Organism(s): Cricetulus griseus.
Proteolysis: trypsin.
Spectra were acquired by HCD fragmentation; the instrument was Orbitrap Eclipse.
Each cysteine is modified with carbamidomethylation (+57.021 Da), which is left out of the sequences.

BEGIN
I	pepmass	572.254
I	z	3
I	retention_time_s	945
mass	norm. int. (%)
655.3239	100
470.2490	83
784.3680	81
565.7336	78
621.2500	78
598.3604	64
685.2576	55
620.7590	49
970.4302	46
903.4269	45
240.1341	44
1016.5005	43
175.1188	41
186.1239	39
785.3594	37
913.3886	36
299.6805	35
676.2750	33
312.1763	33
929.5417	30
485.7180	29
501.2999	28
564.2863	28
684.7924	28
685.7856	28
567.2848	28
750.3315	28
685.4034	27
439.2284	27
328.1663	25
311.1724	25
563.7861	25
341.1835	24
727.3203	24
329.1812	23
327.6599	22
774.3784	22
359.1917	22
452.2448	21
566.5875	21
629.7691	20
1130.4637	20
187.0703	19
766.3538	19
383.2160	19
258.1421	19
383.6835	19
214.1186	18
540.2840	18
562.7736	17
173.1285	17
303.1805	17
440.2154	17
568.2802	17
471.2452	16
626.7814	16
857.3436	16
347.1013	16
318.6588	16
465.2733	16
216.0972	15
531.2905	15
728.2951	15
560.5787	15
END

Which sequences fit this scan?
QSLQQCGEEGQSAHR
How sure: high, 99%

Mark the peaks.
175.12: y1, 312.18: y2, 383.22: y3, 470.25: y4, 655.32: y6, 328.17: y6++, 784.37: y7, 970.43: y9, 485.72: y9++, 1130.46: y10, 565.73: y10++, 629.77: y11++, 750.33: y13++, 216.10: b2, 329.18: b3, 766.35: y7-H2O, 383.68: y7-H2O++, 620.76: y11-H2O++, 621.25: y11-NH3++, 684.79: y12-H2O++, 311.17: b3-H2O, 439.23: b4-H2O, 440.22: b4-NH3, 567.28: b5-H2O, 727.32: b6-H2O, 728.30: b6-NH3, 913.39: b8-H2O, 566.59: precursor-NH3+++, 187.07: int. GE, 347.10: int. CGE